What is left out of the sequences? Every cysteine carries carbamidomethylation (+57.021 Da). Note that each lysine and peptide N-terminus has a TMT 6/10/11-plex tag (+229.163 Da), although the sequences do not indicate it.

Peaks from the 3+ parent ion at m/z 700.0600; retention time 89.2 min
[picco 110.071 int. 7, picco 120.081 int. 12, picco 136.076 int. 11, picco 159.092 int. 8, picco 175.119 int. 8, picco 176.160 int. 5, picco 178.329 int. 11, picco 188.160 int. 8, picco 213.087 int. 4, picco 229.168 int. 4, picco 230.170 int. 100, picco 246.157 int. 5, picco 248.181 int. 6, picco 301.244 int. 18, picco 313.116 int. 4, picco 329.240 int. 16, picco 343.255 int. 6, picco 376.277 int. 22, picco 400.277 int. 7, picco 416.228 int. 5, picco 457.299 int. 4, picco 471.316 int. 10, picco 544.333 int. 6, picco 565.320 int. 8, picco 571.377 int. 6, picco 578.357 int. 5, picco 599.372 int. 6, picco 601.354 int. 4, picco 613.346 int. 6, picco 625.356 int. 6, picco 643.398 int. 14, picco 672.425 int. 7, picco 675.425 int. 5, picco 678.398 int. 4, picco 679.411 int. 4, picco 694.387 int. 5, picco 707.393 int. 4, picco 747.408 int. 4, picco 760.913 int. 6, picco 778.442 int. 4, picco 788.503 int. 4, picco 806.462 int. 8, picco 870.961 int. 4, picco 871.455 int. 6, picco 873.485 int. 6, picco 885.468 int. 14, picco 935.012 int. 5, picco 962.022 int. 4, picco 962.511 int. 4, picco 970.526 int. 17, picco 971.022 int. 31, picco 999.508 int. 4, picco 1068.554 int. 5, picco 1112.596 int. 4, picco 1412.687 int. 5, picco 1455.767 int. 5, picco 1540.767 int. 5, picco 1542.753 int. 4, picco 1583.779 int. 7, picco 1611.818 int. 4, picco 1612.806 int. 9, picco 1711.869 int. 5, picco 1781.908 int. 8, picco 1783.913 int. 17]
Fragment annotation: none
What it could be: unassigned
Measured neutral mass: 2097.158 Da

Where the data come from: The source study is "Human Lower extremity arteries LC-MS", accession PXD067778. The sample was sourced from Homo sapiens. Digestion protease: trypsin. Acquisition details: instrument TripleTOF 5600, fragmentation HCD.